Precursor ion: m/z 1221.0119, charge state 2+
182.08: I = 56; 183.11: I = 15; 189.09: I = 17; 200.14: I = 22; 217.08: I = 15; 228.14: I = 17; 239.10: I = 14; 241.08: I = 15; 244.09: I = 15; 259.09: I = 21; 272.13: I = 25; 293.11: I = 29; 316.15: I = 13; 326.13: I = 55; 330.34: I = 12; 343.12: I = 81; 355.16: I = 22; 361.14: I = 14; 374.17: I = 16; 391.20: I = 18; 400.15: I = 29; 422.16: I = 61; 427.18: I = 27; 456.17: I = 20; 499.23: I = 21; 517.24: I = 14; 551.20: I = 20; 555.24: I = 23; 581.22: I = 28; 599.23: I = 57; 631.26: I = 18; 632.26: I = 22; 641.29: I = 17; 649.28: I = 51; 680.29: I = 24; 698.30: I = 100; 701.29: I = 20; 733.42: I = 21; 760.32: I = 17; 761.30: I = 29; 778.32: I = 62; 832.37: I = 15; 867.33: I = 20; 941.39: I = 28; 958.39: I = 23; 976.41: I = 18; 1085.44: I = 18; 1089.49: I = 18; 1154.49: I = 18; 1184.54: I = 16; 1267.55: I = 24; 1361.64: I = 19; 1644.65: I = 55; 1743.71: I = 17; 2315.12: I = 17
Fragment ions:
- y1, 182.08
- y2, 239.10
- y3, 326.13
- y4, 427.18
- y6, 599.23
- y7, 698.30
- b2, 228.14
- b3, 391.20
- b5, 649.28
- b6, 778.32
- b7, 941.39
- b9, 1085.44
- b14, 1644.65
- b15, 1743.71
- y6-H2O, 581.22
- y7-H2O, 680.29
- b3-NH3, 374.17
- b5-H2O, 631.26
- b5-NH3, 632.26
- b6-H2O, 760.32
- b6-NH3, 761.30
- b11-H2O, 1267.55
- a2, 200.14
- int TS, 189.09
- int DT, 217.08
- int EE-H2O, 241.08
- int EE, 259.09
- int VGD, 272.13
- int YE, 293.11
- int GDTS, 361.14
- int YEE, 422.16
- int YEEE, 551.20
Likeliest peptide: QVYEEEYGSSLEDDVVGDTSGY
Reliability: almost certain
Precursor mass error: +0.6 ppm
Cleavages seen: 13 of 21
Protein match: Annexin A5 (ANXA5, P08758)
Order not shown by the fragments: Q1-V2, G8-S9, S10-D14, G17-D18

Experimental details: The specimen is from Homo sapiens. Fragmentation = HCD.